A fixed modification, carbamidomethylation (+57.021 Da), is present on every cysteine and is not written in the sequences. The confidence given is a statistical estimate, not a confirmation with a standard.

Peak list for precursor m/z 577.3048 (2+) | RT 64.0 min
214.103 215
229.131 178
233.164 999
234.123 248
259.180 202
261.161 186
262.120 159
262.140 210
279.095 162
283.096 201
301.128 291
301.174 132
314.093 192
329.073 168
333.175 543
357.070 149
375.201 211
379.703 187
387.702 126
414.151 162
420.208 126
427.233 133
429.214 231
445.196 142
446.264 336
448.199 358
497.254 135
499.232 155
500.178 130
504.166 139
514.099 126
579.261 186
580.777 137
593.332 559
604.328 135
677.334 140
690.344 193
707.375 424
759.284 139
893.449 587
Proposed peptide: FLWNFLADK
P(correct): 99%
Mods: none
Formula: C58H80N12O13
Bond coverage: 6 of 8
Order not shown by the fragments: F1-L2, D8-K9
Peak labels:
214.103 215 ?
229.131 178 ?
233.164 999 a2
234.123 248 internal-NF-CO
259.180 202 ?
261.161 186 b2
262.120 159 internal-NF
262.140 210 y2
279.095 162 ?
283.096 201 ?
301.128 291 internal-WN
301.174 132 ?
314.093 192 ?
329.073 168 ?
333.175 543 y3
357.070 149 ?
375.201 211 internal-NFL
379.703 187 ?
387.702 126 ?
414.151 162 ?
420.208 126 ?
427.233 133 ?
429.214 231 ?
445.196 142 ?
446.264 336 y4
448.199 358 internal-WNF
497.254 135 ?
499.232 155 ?
500.178 130 ?
504.166 139 ?
514.099 126 ?
579.261 186 ?
580.777 137 ?
593.332 559 y5
604.328 135 ?
677.334 140 ?
690.344 193 b5-H2O
707.375 424 y6
759.284 139 ?
893.449 587 y7

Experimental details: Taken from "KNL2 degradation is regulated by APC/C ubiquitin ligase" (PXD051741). The sample was taken from Arabidopsis thaliana. Sample details: extract: IgG bead affinity purification, in-gel tryptic digest. Enzyme used for proteolysis: trypsin. Instrument for these spectra: maXis.